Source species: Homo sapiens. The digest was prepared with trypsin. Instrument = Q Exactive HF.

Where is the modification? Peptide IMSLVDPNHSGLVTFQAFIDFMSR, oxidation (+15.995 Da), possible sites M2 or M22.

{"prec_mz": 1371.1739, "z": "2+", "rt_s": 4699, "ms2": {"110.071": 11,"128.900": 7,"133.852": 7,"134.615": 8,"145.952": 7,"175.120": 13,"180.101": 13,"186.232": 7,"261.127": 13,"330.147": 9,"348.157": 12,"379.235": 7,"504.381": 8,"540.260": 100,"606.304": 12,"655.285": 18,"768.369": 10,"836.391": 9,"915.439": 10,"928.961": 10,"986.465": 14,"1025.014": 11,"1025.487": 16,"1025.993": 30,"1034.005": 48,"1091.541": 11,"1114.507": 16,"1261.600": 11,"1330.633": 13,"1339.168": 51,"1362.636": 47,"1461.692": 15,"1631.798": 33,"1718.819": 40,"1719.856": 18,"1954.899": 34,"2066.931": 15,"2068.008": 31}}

Agreement with y4 at 540.260, y18++ at 1034.005 and y14 at 1631.798 is found for M2 but not for M22. The modification is on M2: IM[Oxidation]SLVDPNHSGLVTFQAFIDFMSR.

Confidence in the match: 0.99
Fragment assignments: 110.07 immonium H, 175.12 y1, 261.13 b2, 330.15 b3-H2O, 348.16 b3, 540.26 y4, 655.29 y5, 768.37 y6, 915.44 y7, 986.47 y8, 1025.01 y18-H2O++, 1025.49 y18-NH3++, 1025.99 y18-NH3++ isotope, 1034.01 y18++, 1091.54 y19++, 1261.60 y10, 1339.17 prec-CH4SO++, 1362.64 y11, 1461.69 y12, 1631.80 y14